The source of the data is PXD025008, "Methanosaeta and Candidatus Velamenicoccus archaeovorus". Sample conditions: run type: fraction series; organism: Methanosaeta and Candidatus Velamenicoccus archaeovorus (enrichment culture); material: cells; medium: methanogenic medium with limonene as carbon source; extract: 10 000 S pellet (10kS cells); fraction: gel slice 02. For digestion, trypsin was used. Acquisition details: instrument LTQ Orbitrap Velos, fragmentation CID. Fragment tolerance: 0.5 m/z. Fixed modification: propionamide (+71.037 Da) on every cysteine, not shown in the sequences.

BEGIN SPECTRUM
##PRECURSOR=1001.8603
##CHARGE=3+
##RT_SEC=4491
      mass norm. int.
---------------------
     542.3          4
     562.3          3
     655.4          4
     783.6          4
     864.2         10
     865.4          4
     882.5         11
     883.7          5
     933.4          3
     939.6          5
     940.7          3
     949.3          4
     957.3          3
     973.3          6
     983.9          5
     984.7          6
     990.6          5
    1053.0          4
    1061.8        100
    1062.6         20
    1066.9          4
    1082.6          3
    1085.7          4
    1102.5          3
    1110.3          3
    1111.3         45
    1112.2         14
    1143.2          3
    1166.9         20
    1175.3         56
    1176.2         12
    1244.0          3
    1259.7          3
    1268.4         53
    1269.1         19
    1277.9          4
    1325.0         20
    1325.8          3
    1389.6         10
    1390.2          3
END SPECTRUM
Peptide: LLELWQVPQAVATDKDDAAFLQFAASR, probability 0.90
Modified residues: none
Formula: C137H211N35O41
Theoretical neutral mass: 3002.5502 Da
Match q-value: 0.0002
Measured neutral mass: 3002.559 Da
Residues whose order the peaks leave open: P8-Q9, A10-V11, A12-A19, F20-R27
Fragment matches: 1061.8 -> y20++; 1175.3 -> y22++; 1268.4 -> y23++; 1111.3 -> y21++; 1325.0 -> y24++; 1166.9 -> y22-NH3++; 882.5 -> b7; 864.2 -> y16++; 1389.6 -> y25++; 939.6 -> y8; 949.3 -> y18++; 783.6 -> b6; 1277.9 -> b11; 655.4 -> b5; 940.7 -> y8 isotope